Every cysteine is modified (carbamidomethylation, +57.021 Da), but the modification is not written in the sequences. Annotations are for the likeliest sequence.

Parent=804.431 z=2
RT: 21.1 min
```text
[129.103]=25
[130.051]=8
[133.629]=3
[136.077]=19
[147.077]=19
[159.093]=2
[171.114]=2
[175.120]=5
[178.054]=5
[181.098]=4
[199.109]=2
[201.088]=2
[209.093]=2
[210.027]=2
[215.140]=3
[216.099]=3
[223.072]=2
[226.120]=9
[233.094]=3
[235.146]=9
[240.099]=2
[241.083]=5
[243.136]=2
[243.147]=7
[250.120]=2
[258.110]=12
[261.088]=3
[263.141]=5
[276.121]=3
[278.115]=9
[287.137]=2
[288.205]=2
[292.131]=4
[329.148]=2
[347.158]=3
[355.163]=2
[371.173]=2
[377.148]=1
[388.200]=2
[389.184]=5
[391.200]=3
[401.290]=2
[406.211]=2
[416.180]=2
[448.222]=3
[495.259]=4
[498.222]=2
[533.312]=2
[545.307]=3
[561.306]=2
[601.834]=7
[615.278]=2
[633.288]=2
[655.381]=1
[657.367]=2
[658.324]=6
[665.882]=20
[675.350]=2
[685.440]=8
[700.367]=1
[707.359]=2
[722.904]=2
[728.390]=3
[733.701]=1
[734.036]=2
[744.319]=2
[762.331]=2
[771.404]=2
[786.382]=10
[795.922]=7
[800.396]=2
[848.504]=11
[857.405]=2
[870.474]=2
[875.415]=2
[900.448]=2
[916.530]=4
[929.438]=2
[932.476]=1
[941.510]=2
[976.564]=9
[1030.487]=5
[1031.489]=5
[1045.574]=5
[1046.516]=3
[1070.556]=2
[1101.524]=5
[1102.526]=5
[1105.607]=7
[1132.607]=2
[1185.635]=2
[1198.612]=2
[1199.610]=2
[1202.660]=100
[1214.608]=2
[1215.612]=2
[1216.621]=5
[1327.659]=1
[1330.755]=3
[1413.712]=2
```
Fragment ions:
  175.120 y1 +R
  288.205 y2 +I
  401.290 y3 +I
  685.440 y6 +GNI
  848.504 y7 +Y
  976.564 y8 +Q
  1105.607 y9 +E
  1202.660 y10 +P
  601.834 y10(2+)
  1330.755 y11 +K
  665.882 y11(2+)
  722.904 y12(2+) +N
  278.115 b2 +YN
  406.211 b3 +K
  1185.635 y10-NH3
  657.367 y11-NH3(2+)
  261.088 b2-NH3
  388.200 b3-H2O
  389.184 b3-NH3
  615.278 b5-NH3
  250.120 a2
  795.922 p-NH3(2+)
  240.099 int(EQ-H2O)
  243.147 int(NK)
  258.110 int(EQ)
  292.131 int(QY)
  355.163 int(PEQ)
  448.222 int(YGNI)
  136.077 imm(Y)
Possible identities:
  YNKPEQYGNIIIR [99%]
Mods: none | Explained intensity: 51% | Bonds covered: 10 of 12 | Species: Kuenenia stuttgartiensis | Precursor neutral mass: 1606.847 Da

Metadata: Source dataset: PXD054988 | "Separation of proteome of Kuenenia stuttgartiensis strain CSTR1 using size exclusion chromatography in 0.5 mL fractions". Sample origin: Candidatus Kuenenia stuttgartensis. Experimental condition: run type: fraction series; strain: CSTR1; material: cell extract; extract: size exclusion fraction F3 (0.5 mL); fraction: F3. Digested with trypsin. Instrument: Orbitrap Fusion, HCD.